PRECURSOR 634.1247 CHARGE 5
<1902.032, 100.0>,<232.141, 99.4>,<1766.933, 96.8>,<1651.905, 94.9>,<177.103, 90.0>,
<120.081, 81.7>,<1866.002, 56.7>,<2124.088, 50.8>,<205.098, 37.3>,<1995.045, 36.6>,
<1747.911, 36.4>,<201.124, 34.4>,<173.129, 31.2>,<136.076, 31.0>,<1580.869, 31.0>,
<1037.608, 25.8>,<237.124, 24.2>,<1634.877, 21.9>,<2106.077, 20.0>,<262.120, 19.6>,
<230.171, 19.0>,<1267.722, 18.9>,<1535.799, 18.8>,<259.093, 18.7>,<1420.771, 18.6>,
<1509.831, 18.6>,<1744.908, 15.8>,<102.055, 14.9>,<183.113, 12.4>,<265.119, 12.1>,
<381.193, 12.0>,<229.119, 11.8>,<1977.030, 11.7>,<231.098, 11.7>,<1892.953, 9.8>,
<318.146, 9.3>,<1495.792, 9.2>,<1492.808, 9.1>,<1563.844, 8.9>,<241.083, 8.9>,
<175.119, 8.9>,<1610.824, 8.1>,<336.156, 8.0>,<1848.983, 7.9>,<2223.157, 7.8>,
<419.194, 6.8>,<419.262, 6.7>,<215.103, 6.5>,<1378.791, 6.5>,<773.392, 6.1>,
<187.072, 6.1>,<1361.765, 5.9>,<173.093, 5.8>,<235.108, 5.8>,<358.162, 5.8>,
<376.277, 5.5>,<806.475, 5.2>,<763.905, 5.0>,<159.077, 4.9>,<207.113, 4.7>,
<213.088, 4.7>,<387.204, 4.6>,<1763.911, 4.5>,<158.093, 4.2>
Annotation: 175.12 = y1, 232.14 = y2, 1037.61 = y7, 1378.79 = y10, 1509.83 = y11, 1580.87 = y12, 1651.91 = y13, 1766.93 = y14, 1866.00 = y15, 1995.05 = y16, 2124.09 = y17, 2223.16 = y18, 205.10 = b2, 262.12 = b3, 158.09 = y1-NH3, 1361.77 = y10-NH3, 1492.81 = y11-NH3, 1563.84 = y12-NH3, 1634.88 = y13-NH3, 1848.98 = y15-NH3, 1977.03 = y16-H2O, 2106.08 = y17-H2O, 177.10 = a2, 159.08 = DA-CO internal, 173.09 = AT internal, 173.13 = VT-CO internal, 183.11 = VT-H2O internal, 187.07 = DA internal, 201.12 = VT internal, 207.11 = YA-CO internal, 215.10 = VD internal, 229.12 = VE internal, 231.10 = EE-CO internal, 235.11 = YA internal, 237.12 = TY-CO internal, 241.08 = EE-H2O internal, 259.09 = EE internal, 265.12 = TY internal, 318.15 = TYA-H2O internal, 336.16 = TYA internal, 358.16 = VEE internal, 806.48 = PHK(tmt)VD internal, 102.06 = immonium E, 120.08 = immonium F, 136.08 = immonium Y, 230.17 = whole tag
Proposed sequence: GFGFVTYATVEEVDAAMNARPHK(tmt)VDGR
Certainty: 99%
Calculated mass: 3165.5869 Da
Error: +0.1 ppm
Intensity explained: 80%
Backbone bonds with an ion: 14 of 26
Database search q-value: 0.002
Measured neutral mass: 3165.587 Da

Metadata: The sample originates from Homo sapiens. Sample details: strain: iPSC line with NKX2-1 GFP and SFTPC tdTomato reporters; material: iPSC-derived alveolar epithelial type 2 cells; genotype: doxycycline-inducible KRAS G12D in AAVS1; extract: whole proteome; tmt mix: doxycycline vs vehicle. The proteins underwent trypsin digestion. What were the spectra measured on? Q Exactive HF-X. Processing: isotope clusters collapsed and converted to charge 1; other peaks left as measured.